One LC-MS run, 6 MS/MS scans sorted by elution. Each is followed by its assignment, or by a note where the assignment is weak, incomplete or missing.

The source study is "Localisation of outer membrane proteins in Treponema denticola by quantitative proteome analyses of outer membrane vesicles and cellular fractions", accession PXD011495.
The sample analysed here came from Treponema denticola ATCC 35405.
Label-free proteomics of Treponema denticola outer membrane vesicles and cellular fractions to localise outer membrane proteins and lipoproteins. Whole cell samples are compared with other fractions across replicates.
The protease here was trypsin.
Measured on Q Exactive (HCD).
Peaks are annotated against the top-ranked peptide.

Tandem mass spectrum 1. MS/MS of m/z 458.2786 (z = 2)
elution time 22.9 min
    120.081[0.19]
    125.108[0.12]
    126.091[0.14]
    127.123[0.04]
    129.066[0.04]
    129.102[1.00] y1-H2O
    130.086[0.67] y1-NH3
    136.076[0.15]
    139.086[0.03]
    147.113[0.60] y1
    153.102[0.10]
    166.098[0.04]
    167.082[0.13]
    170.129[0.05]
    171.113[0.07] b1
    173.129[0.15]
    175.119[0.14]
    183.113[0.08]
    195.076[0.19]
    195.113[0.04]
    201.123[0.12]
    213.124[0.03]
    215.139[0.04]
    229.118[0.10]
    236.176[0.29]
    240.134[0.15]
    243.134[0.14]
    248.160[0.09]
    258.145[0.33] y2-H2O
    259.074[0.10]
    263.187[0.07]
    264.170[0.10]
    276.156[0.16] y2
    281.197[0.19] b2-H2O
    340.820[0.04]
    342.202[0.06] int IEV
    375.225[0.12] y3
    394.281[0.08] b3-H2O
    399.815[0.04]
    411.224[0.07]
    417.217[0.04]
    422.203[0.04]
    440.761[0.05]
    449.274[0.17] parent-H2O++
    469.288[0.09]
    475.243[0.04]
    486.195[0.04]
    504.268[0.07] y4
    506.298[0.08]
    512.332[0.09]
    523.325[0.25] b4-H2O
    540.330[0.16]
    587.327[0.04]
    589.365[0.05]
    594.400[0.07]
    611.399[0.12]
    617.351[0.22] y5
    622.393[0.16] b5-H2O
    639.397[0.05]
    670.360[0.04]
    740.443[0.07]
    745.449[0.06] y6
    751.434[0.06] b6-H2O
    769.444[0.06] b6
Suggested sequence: (+42.01)-KKIEVEK
Certainty: very likely
Chemical formula: C41H74N10O13 | Residues whose order the peaks leave open: none

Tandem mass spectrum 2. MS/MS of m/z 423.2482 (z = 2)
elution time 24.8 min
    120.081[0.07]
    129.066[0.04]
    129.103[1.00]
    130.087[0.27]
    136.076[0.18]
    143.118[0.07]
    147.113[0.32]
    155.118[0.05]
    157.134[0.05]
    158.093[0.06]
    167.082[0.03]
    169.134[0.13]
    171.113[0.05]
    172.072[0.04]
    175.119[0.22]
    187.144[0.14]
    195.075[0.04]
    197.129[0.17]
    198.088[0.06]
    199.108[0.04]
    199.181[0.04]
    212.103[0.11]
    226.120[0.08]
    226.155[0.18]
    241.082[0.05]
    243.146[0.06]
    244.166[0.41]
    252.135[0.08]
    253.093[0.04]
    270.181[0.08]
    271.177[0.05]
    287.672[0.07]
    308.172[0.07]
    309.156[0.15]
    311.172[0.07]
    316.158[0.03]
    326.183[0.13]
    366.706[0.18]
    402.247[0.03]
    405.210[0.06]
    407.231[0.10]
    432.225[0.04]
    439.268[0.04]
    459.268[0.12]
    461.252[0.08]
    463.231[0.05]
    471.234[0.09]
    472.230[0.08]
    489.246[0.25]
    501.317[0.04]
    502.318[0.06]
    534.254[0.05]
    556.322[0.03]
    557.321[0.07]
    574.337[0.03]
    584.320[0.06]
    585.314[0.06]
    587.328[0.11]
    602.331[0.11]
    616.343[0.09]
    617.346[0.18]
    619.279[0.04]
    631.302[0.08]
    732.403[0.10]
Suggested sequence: no confident match

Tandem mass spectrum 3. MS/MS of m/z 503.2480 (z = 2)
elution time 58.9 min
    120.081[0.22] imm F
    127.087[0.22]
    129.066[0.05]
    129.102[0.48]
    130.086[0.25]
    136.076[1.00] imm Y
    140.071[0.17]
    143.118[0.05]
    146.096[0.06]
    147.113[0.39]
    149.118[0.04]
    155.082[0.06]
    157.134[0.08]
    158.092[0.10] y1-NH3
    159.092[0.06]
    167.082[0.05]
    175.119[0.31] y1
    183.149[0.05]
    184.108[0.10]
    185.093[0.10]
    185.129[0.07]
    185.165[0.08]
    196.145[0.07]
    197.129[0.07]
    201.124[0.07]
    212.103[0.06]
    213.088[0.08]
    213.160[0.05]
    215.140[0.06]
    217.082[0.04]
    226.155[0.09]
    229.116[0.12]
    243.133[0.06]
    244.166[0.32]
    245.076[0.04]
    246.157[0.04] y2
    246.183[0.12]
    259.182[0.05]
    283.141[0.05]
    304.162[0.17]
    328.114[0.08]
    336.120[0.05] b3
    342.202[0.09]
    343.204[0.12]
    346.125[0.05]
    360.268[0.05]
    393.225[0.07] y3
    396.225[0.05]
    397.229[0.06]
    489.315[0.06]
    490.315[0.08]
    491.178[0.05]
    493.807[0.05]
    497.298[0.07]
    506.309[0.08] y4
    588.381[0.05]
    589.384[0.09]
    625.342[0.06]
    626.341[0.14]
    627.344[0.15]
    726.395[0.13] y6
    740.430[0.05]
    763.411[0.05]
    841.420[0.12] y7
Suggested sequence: YDGYLFAR isolated at M+1
Certainty: near certain
Chemical formula: C48H65N11O13 | Residues whose order the peaks leave open: none

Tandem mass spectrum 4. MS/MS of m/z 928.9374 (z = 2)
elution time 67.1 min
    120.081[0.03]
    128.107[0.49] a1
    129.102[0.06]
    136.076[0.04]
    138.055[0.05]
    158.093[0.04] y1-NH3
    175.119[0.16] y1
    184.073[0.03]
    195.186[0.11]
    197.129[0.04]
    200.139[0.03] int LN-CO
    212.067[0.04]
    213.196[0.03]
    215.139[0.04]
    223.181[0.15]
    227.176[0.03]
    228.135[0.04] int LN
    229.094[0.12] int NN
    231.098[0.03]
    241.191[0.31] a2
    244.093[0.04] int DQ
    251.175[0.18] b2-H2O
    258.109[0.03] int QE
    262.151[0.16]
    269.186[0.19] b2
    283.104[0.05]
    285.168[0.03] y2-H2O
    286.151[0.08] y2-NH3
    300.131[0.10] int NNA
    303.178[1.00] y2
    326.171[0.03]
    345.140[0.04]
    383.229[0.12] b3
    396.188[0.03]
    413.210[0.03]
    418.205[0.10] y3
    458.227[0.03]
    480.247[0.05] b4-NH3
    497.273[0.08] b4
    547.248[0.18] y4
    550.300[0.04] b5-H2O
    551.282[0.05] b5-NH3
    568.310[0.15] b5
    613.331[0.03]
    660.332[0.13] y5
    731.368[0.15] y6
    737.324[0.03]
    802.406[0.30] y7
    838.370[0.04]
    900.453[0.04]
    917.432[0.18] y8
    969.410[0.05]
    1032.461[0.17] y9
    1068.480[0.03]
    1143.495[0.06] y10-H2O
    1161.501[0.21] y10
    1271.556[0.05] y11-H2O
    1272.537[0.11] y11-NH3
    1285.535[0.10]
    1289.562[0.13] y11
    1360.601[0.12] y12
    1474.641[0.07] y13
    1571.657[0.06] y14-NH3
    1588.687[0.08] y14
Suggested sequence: (+42.01)-ILNNAQEDDAAIEDQR
Certainty: long shot

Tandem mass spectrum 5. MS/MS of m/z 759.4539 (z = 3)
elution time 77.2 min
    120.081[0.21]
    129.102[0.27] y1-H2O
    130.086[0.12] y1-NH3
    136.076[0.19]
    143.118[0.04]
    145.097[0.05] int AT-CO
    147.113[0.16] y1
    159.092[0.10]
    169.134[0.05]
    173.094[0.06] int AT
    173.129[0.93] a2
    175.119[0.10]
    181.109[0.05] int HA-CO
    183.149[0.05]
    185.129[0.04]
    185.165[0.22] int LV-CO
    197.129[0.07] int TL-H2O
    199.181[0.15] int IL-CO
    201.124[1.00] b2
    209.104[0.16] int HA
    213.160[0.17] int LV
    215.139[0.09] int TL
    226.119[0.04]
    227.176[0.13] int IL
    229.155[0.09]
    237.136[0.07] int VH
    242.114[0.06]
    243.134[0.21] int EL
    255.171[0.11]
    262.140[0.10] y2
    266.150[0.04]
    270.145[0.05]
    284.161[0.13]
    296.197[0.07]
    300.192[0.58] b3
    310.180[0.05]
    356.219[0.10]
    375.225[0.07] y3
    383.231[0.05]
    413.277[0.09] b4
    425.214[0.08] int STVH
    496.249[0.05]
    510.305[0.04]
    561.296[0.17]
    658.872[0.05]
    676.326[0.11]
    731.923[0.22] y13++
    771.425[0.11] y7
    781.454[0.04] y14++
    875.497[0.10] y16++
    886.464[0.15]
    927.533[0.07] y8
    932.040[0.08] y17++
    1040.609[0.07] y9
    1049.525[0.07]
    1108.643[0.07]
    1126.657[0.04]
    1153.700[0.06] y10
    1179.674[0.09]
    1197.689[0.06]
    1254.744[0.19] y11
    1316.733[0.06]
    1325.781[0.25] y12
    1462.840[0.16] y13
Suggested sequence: SLVILSTVHATLLRPIGELDK isolated at M+1
Certainty: near certain
Chemical formula: C103H179N27O30 | Residues whose order the peaks leave open: S1-L2, S6-T7, P15-E18

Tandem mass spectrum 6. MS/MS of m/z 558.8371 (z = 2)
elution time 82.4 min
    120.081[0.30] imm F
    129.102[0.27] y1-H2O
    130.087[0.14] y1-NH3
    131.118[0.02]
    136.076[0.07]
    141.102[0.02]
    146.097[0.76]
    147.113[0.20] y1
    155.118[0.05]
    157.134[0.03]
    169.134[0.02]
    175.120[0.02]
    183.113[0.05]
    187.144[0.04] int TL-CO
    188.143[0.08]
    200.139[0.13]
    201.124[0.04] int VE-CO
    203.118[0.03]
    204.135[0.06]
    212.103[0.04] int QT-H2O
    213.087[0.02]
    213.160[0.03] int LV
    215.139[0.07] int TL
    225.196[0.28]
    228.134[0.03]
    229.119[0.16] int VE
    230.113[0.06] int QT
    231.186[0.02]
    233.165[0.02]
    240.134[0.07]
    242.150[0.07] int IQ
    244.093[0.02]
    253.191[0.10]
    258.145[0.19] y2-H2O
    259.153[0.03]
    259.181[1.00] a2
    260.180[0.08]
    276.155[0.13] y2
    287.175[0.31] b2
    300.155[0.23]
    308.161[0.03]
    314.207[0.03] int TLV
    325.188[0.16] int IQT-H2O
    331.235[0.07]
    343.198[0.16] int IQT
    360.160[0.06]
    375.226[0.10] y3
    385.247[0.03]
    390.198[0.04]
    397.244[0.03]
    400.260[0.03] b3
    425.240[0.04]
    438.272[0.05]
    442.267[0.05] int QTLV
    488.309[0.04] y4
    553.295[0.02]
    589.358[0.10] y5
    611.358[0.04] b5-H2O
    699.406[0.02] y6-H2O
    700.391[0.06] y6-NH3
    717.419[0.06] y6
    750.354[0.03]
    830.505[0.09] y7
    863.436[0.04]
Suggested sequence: (+26.02)-LFIQTLVEK
Certainty: very likely
Residues whose order the peaks leave open: L1-F2